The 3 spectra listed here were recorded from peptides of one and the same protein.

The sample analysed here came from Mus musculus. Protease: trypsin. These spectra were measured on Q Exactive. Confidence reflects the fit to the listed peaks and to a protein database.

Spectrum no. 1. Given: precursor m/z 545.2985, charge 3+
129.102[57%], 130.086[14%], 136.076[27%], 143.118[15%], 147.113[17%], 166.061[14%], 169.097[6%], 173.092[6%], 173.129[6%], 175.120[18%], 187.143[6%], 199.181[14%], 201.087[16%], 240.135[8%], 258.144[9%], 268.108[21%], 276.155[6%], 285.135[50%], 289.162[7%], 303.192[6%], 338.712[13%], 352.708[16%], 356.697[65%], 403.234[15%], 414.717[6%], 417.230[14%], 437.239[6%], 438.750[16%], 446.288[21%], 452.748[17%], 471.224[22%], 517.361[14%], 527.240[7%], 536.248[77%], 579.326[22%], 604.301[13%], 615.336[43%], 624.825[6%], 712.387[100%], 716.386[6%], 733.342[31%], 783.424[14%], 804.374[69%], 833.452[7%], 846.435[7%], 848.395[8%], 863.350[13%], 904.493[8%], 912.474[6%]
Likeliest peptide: EKKPPAAEAPPLEEK - secure
Fragment annotation: 129.102 y1-H2O | 130.086 y1-NH3 | 147.113 y1 | 240.135 b2-H2O | 258.144 b2 | 276.155 y2 | 352.708 b7-H2O 2+ | 356.697 y6 2+ | 417.230 b8-H2O 2+ | 437.239 int(PPLE) | 452.748 b9-H2O 2+ | 615.336 y5 | 624.825 y12 2+ | 712.387 y6 | 783.424 y7 | 833.452 b8-H2O | 904.493 b9-H2O | 912.474 y8

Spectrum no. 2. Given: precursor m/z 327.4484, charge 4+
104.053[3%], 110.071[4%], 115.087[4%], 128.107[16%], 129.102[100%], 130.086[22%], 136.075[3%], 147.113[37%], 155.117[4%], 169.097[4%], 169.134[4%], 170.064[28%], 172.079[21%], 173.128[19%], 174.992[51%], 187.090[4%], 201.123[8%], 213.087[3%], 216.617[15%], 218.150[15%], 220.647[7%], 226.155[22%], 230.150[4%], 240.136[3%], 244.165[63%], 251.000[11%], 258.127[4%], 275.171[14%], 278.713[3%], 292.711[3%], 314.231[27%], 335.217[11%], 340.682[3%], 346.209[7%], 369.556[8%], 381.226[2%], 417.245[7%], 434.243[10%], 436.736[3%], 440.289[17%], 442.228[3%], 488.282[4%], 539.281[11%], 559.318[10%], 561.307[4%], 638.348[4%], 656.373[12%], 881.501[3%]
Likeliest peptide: VTPKPDTKPVPK - secure
Fragment annotation: 129.102 y1-H2O | 130.086 y1-NH3 | 147.113 y1 | 173.128 a2 | 201.123 b2 | 220.647 y4 2+ | 226.155 y2-H2O | 244.165 y2 | 335.217 y6 2+ | 369.556 y10 3+ | 434.243 b8 2+ | 440.289 y4 | 442.228 int(KPDT) | 539.281 int(PKPDT) | 638.348 b6 | 881.501 y8

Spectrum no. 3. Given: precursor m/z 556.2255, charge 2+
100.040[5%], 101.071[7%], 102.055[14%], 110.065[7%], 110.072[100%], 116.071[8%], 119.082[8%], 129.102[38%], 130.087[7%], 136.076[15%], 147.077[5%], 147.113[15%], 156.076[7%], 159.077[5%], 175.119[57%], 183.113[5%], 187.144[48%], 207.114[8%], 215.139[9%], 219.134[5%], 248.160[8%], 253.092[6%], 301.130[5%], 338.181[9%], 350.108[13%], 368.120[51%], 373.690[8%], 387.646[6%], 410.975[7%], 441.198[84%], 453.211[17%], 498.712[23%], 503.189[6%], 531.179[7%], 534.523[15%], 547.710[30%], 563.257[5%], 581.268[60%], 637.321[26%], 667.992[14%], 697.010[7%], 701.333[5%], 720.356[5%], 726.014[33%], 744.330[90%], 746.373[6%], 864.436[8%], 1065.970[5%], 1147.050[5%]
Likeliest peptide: DDHYQYDR - secure
Fragment annotation: 101.071 Q immonium | 110.072 H immonium | 136.076 Y immonium | 175.119 y1 | 253.092 int(DH) | 301.130 int(HY) | 350.108 b3-H2O | 368.120 b3 | 441.198 y6 2+ | 453.211 y3 | 498.712 y7 2+ | 503.189 a4 | 531.179 b4 | 547.710 precursor-NH3 2+ | 563.257 y4-H2O | 581.268 y4 | 744.330 y5

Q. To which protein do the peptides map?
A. Protein piccolo (Pclo, Q9QYX7).